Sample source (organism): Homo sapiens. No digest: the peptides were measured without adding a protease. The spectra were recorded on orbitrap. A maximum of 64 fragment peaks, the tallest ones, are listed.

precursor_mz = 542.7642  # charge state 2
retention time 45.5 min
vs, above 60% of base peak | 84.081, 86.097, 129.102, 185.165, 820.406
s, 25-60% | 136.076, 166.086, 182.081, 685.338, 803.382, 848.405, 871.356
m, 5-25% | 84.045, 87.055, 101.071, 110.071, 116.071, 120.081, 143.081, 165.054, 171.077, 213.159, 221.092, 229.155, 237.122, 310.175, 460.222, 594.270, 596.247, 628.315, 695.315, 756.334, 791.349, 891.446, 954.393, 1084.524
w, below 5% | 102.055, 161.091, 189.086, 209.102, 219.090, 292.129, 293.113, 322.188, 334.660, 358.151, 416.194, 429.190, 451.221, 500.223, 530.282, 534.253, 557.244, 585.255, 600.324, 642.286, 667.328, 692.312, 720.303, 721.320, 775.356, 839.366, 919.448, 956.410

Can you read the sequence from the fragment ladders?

Neutral precursor mass: 1083.514 Da, from m/z 542.7642 at charge 2+.

The y-ion series, read from the C-terminus, with a start of 19.018 (water plus a proton):
y1 166.086: +147.068 = F
y2 237.122: +71.036 = A
y? 594.270: +357.148 = unidentified residues
y? 956.410: +362.140 = unidentified residues
The gap from the last y ion to the whole peptide (MH+) is 128.11, which corresponds to K

b series, read from the N-terminus, starting from a proton (1.007):
b? 628.315: +627.308 = unidentified residues
b? 685.338: +57.023 = G
b? 848.405: +163.067 = Y
b? 919.448: +71.043 = A
Final b -> MH+ less water: 147.06 = F

Joining the ladders at b 628.315 and y 594.270: 137.06 = H

Reading, N- to C-terminus: K[362.140 Da]HGYAF (unresolved stretches are given as masses).

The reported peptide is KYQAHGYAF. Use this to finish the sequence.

362.140 Da is YQA, whose residues add up to 362.159.
Peptide mass: 1083.514 Da (calculated).

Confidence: 99%
Peak annotations: 84.045 imm(Q-NH3) | 84.081 imm(K-NH3) | 101.071 imm(Q) | 110.071 imm(H) | 120.081 imm(F) | 136.076 imm(Y) | 166.086 y(1)+ | 237.122 y(2)+ | 292.129 int. GYA | 334.660 b(6)-NH3++ | 358.151 int. HGY | 416.194 b(7)-NH3++ | 451.221 b(8)-H2O++ | 460.222 b(8)++ | 500.223 int. YQAH | 534.253 p-NH3++ | 594.270 y(5)+ | 600.324 a(5)+ | 628.315 b(5)+ | 667.328 b(6)-H2O+ | 685.338 b(6)+ | 820.406 a(7)+ | 848.405 b(7)+ | 891.446 a(8)+ | 919.448 b(8)+ | 956.410 y(8)+